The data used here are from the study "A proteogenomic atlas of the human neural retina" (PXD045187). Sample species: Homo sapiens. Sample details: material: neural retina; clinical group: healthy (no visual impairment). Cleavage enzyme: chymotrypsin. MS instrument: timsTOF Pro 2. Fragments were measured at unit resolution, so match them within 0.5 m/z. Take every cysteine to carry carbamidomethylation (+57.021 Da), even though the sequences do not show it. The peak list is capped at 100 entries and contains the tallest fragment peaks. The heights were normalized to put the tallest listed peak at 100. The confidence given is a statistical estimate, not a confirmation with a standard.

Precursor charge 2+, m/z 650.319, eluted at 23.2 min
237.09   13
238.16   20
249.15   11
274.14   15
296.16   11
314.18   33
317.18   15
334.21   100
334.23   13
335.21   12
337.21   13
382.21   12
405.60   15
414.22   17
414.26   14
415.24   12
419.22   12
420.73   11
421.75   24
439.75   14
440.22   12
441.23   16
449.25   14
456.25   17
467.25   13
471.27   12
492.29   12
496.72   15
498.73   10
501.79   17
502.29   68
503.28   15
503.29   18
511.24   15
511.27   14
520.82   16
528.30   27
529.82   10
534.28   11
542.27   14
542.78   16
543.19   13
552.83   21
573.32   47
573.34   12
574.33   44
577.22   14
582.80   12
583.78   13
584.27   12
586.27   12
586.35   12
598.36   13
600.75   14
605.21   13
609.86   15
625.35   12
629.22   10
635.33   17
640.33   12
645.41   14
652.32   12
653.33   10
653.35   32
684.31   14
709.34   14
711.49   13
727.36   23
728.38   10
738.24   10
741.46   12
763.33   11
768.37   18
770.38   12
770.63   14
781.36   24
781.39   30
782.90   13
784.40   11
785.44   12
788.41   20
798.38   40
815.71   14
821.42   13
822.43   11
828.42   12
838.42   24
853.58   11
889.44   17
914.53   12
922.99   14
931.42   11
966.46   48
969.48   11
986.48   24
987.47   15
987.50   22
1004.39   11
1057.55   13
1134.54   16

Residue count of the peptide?
A total of 13 residues.

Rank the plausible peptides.
#1 GQQPTSQAPAPAF | 99%

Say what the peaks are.
237.09 y2+ | 334.21 y3+ | 502.29 y5+ | 573.32 y6+ | 788.41 y8+ | 889.44 y9+ | 986.48 y10+ | 314.18 b3+ | 727.36 b7+ | 798.38 b8+ | 966.46 b10+ | 1134.54 b12+ | 684.31 y7-NH3+ | 969.48 y10-NH3+ | 296.16 b3-H2O+ | 709.34 b7-H2O+ | 781.39 b8-NH3+ | 770.38 y8-H2O+ or a8+ | 503.28 y5+ 13C | 728.38 b7+ 13C | 987.47 y10+ 13C

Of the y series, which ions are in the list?
y2, y3, y5, y6, y8, y9 and y10.

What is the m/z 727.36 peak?
That peak, m/z 727.36, is b7+: the first 7 residues (GQQPTSQ), charge 1+.

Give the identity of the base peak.
Ion y3+ is the peak at m/z 334.21: the last 3 residues (PAF), charge 1+.